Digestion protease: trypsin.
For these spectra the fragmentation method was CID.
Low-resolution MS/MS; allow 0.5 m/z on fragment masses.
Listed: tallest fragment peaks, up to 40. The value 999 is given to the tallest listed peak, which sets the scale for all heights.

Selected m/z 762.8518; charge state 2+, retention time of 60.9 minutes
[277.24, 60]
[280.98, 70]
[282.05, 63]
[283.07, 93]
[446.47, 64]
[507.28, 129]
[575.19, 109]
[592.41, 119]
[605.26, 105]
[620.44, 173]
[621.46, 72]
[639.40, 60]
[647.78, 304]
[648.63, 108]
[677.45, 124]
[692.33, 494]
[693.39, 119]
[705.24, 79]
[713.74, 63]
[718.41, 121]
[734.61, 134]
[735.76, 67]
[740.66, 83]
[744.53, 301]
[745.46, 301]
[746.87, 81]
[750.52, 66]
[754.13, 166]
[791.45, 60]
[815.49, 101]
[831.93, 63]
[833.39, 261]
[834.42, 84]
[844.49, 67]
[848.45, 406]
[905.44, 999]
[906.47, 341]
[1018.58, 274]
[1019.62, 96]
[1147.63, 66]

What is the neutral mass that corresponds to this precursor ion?
The value is 1523.689 Da, the product of (m/z − 1.00728) and 2.

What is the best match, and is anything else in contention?
VMFEIGGVSEDDAR [0.99]

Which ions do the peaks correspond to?
507.28,b4
592.41,a5
605.26,y5
620.44,b5
621.46,b5 M+1
647.78,y12++
677.45,b6
692.33,y6
693.39,y6 M+1
754.13,precursor-H2O++
791.45,y7
815.49,b8-H2O
833.39,b8
834.42,b8 M+1
848.45,y8
905.44,y9
906.47,y9 M+1
1018.58,y10
1019.62,y10 M+1
1147.63,y11

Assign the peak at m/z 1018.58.
You are looking at y10 at m/z 1018.58, which corresponds to the last 10 residues (IGGVSEDDAR), charge 1+.